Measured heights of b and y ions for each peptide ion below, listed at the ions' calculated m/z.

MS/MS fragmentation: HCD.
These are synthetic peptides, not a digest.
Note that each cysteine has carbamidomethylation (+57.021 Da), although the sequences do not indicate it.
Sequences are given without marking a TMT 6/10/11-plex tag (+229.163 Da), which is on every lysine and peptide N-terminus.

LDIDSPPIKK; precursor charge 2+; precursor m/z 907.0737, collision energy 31
343.254  16.0 <b1> | 376.276  13.0 <y1> | 458.281  43.0 <b2> | 520.865  20.0 <y5++> | 564.381  53.0 <y6++>
571.365  13.0 <b3> | 621.895  3.0 <y7++> | 678.437  19.0 <y8++> | 686.392  100.0 <b4> | 719.440  14.0 <b9++>
733.534  12.0 <y2> | 735.950  6.0 <y9++> | 773.424  36.0 <b5> | 870.477  4.0 <b6> | 943.670  13.0 <y4>
1040.723  49.0 <y5> | 1080.614  5.0 <b8> | 1127.755  81.0 <y6> | 1242.782  17.0 <y7> | 1355.866  18.0 <y8>
1437.872  6.0 <b9> | 1470.893  11.0 <y9>

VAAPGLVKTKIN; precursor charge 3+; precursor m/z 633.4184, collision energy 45
133.061  2.0 <y1> | 329.239  82.0 <b1> | 400.276  100.0 <b2> | 471.313  71.0 <b3> | 531.358  4.0 <y5++>
568.366  4.0 <b4> | 597.902  6.0 <b8++> | 603.403  10.0 <y3> | 625.387  19.0 <b5> | 637.434  3.0 <y7++>
648.426  7.0 <b9++> | 704.450  14.0 <y4> | 714.471  12.0 <y9++> | 738.471  13.0 <b6> | 749.990  5.0 <y10++>
785.508  4.0 <y11++> | 837.540  6.0 <b7> | 1160.777  3.0 <y6>

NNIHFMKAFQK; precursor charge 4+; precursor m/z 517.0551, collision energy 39
344.213  12.0 <b1> | 354.703  49.0 <b4++> | 376.276  25.0 <y1> | 428.237  16.0 <b5++> | 448.593  14.0 <b7+++>
458.256  100.0 <b2> | 472.272  10.0 <b8+++> | 493.758  4.0 <b6++> | 498.960  7.0 <y8+++> | 504.334  21.0 <y2>
521.295  2.0 <b9+++> | 540.352  35.0 <y5++> | 571.340  98.0 <b3> | 574.669  1.0 <y10+++> | 605.873  64.0 <y6++>
651.403  20.0 <y3> | 672.387  3.0 <b7++> | 679.407  94.0 <y7++> | 708.399  14.0 <b4> | 722.440  18.0 <y4>
747.936  19.0 <y8++> | 855.467  3.0 <b5>

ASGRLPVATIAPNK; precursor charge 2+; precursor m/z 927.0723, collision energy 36
301.207  11.8 <b1> | 376.276  58.8 <y1> | 587.371  100.0 <y3> | 598.372  5.9 <b10++> | 601.362  23.5 <b4>
633.890  5.9 <b11++> | 658.409  35.3 <y4> | 714.446  11.8 <b5> | 739.438  11.8 <b13++> | 771.493  5.9 <y5>
910.567  5.9 <b7> | 943.577  5.9 <y7> | 1082.652  11.8 <b9> | 1139.699  17.7 <y9> | 1195.736  11.8 <b10>
1266.773  35.3 <b11> | 1477.869  11.8 <b13>

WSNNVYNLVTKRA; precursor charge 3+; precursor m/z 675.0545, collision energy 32
246.156  14.3 <y2> | 352.734  10.7 <y4++> | 416.250  57.1 <b1> | 458.811  17.9 <y6++> | 503.282  14.3 <b2>
515.832  14.3 <y7++> | 597.364  28.6 <y8++> | 617.324  17.9 <b3> | 646.898  21.4 <y9++> | 704.462  28.6 <y4>
731.367  85.7 <b4> | 760.941  25.0 <y11++> | 803.530  25.0 <y5> | 804.457  100.0 <y12++> | 830.436  64.3 <b5>
916.614  10.7 <y6> | 1030.657  21.4 <y7> | 1107.542  21.4 <b7>

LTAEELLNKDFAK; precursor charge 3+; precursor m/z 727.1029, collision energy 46
343.254  100.0 <b1> | 376.276  65.0 <y1> | 444.302  64.0 <b2> | 447.313  40.0 <y2> | 515.339  39.0 <b3>
533.837  4.0 <y5++> | 590.858  4.0 <y6++> | 594.381  58.0 <y3> | 644.382  65.0 <b4> | 647.400  2.0 <y7++>
703.942  2.0 <y8++> | 709.408  22.0 <y4> | 773.424  81.0 <b5> | 793.464  5.0 <b10++> | 868.503  3.0 <y11++>
886.508  30.0 <b6> | 919.027  1.0 <y12++> | 999.592  10.0 <b7> | 1066.666  2.0 <y5> | 1113.635  5.0 <b8>
1180.709  2.0 <y6> | 1293.793  2.0 <y7>

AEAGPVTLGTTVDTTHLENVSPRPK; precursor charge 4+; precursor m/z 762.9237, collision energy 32
301.207  2.0 <b1> | 376.276  9.0 <y1> | 407.261  2.0 <y5++> | 430.250  7.0 <b2> | 469.275  8.0 <y10+++>
473.328  9.0 <y2> | 501.287  10.0 <b3> | 502.958  5.0 <y11+++> | 536.640  9.0 <y12+++> | 558.308  54.0 <b4>
574.983  12.0 <y13+++> | 578.338  19.0 <y8++> | 608.006  7.0 <y14+++> | 634.880  25.0 <y9++> | 641.688  10.0 <y15+++>
655.361  7.0 <b5> | 675.371  9.0 <y16+++> | 694.378  13.0 <y17+++> | 703.409  50.0 <y10++> | 732.073  6.0 <y18+++>
753.933  49.0 <y11++> | 754.430  100.0 <b6> | 765.755  6.0 <y19+++> | 804.457  43.0 <y12++> | 813.514  8.0 <y5>
831.129  2.0 <y21+++> | 855.477  48.0 <b7> | 861.970  89.0 <y13++> | 911.505  59.0 <y14++> | 947.510  3.0 <b17++>
962.029  38.0 <y15++> | 968.561  15.0 <b8> | 1012.552  27.0 <y16++> | 1025.583  18.0 <b9> | 1041.063  58.0 <y17++>
1097.605  14.0 <y18++> | 1126.631  6.0 <b10> | 1148.129  7.0 <y19++> | 1155.668  10.0 <y8> | 1268.752  7.0 <y9>
1274.700  15.0 <y22++> | 1405.811  3.0 <y10> | 1441.774  3.0 <b13>

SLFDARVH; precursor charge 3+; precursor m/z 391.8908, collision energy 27
156.077  19.0 <y1> | 206.127  1.0 <y3++> | 241.645  100.0 <y4++> | 255.145  3.0 <y2> | 299.159  5.0 <y5++>
317.202  17.0 <b1> | 372.693  4.0 <y6++> | 411.246  5.0 <y3> | 430.286  49.0 <b2> | 460.264  31.0 <b6++>
482.283  16.0 <y4> | 509.798  8.0 <b7++> | 577.355  8.0 <b3> | 597.310  30.0 <y5> | 692.382  44.0 <b4>
744.379  4.0 <y6>

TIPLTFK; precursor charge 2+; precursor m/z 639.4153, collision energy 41
331.218  100.0 <b1> | 376.276  31.0 <y1> | 444.302  40.0 <b2> | 523.344  22.0 <y2> | 541.355  2.0 <b3>
624.392  28.0 <y3> | 654.439  7.0 <b4> | 737.476  8.0 <y4> | 755.486  4.0 <b5> | 834.529  56.0 <y5>
902.555  1.0 <b6> | 947.613  5.0 <y6>

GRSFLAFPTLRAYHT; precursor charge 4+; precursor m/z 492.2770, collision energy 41
120.066  22.0 <y1> | 222.150  17.0 <b2++> | 257.124  10.0 <y2> | 265.666  8.0 <b3++> | 287.192  3.0 <b1>
339.200  13.0 <b4++> | 395.742  27.0 <b5++> | 431.261  70.0 <b6++> | 443.293  2.0 <b2> | 479.759  6.0 <y8++>
491.225  2.0 <y4> | 492.628  100.0 <b11+++> | 504.795  70.0 <b7++> | 516.307  25.0 <b12+++> | 553.321  7.0 <b8++>
570.661  19.0 <b13+++> | 603.845  23.0 <b9++> | 616.347  3.0 <b14+++> | 647.326  2.0 <y5> | 677.393  3.0 <b4>
738.438  3.0 <b11++> | 760.410  5.0 <y6> | 773.956  3.0 <b12++> | 790.477  4.0 <b5> | 840.454  2.0 <y14++>
855.488  2.0 <b13++> | 861.514  14.0 <b6> | 958.510  7.0 <y8> | 1008.583  5.0 <b7>

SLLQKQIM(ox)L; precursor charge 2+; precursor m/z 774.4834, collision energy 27
279.137  8.0 <y2> | 317.202  11.0 <b1> | 392.221  5.0 <y3> | 430.286  16.0 <b2> | 514.847  10.0 <b5++>
520.280  2.0 <y4> | 543.370  13.0 <b3> | 578.876  32.0 <b6++> | 635.418  100.0 <b7++> | 671.429  12.0 <b4>
708.936  69.0 <b8++> | 877.538  8.0 <y5> | 1005.596  6.0 <y6> | 1028.687  3.0 <b5> | 1118.681  4.0 <y7>
1156.745  2.0 <b6> | 1231.765  3.0 <y8> | 1269.829  3.0 <b7>

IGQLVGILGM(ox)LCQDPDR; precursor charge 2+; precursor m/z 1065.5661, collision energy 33
175.119  25.0 <y1> | 343.254  16.0 <b1> | 387.199  100.0 <y3> | 400.276  5.0 <b2> | 502.226  3.0 <y4>
528.334  15.0 <b3> | 630.284  2.0 <y5> | 641.418  18.0 <b4> | 740.487  20.0 <b5> | 790.315  2.0 <y6>
797.508  8.0 <b6> | 903.399  2.0 <y7> | 910.592  14.0 <b7> | 1023.676  10.0 <b8> | 1080.698  4.0 <b9>
1107.456  3.0 <y9> | 1220.540  2.0 <y10> | 1227.733  1.0 <b10> | 1390.645  3.0 <y12> | 1489.714  1.0 <y13>
1743.933  4.0 <b14>

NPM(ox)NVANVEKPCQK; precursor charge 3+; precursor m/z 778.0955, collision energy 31
344.213  100.0 <b1> | 559.841  40.0 <y5++> | 761.418  80.0 <y4> | 766.437  20.0 <y9++> | 786.434  60.0 <b10++>
995.037  80.0 <y13++>

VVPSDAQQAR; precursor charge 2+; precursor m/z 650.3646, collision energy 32
175.119  17.0 <y1> | 246.156  3.0 <y2> | 329.239  65.0 <b1> | 374.215  2.0 <y3> | 428.307  80.0 <b2>
436.715  3.0 <y8++> | 486.249  3.0 <y9++> | 502.273  1.0 <y4> | 573.310  76.0 <y5> | 612.392  3.0 <b4>
688.337  2.0 <y6> | 727.419  57.0 <b5> | 775.369  4.0 <y7> | 798.456  10.0 <b6> | 872.422  100.0 <y8>
926.514  11.0 <b7> | 971.490  50.0 <y9> | 1054.573  9.0 <b8> | 1125.610  8.0 <b9>